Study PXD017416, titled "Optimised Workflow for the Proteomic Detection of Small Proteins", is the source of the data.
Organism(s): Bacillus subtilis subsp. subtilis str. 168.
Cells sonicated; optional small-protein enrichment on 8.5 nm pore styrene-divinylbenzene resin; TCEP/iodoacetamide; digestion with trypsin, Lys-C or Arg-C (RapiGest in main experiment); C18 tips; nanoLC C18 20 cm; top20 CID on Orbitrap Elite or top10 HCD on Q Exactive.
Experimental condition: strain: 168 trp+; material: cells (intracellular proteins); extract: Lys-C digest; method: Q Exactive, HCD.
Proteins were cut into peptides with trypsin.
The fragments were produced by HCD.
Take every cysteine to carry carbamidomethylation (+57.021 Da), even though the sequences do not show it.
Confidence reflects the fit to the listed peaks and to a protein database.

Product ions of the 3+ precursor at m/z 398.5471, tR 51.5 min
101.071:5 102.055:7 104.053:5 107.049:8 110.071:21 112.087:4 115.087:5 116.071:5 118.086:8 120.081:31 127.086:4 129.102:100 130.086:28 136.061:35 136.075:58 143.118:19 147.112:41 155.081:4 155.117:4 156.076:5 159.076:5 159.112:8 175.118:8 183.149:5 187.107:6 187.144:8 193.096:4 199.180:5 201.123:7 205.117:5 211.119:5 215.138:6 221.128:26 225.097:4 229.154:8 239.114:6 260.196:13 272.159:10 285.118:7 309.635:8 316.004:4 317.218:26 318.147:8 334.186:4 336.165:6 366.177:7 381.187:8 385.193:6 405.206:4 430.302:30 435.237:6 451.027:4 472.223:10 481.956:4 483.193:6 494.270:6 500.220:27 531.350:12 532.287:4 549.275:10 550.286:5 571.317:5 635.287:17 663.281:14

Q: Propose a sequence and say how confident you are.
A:
1. DGRGNYTLGIK, probability 0.99

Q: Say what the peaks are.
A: 112.087 is immonium R-NH3, 129.102 is y1-H2O+, 130.086 is y1-NH3+, 136.075 is immonium Y, 147.112 is y1+, 156.076 is b3-H2O++, 159.112 is y3++, 260.196 is y2+, 272.159 is internal-TLG, 317.218 is y3+, 385.193 is internal-GRGN, 430.302 is y4+, 472.223 is a5+, 483.193 is b5-NH3+, 500.220 is b5+, 531.350 is y5+, 635.287 is a6+, 663.281 is b6+

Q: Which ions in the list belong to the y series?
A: y1, y2, y3, y4 and y5.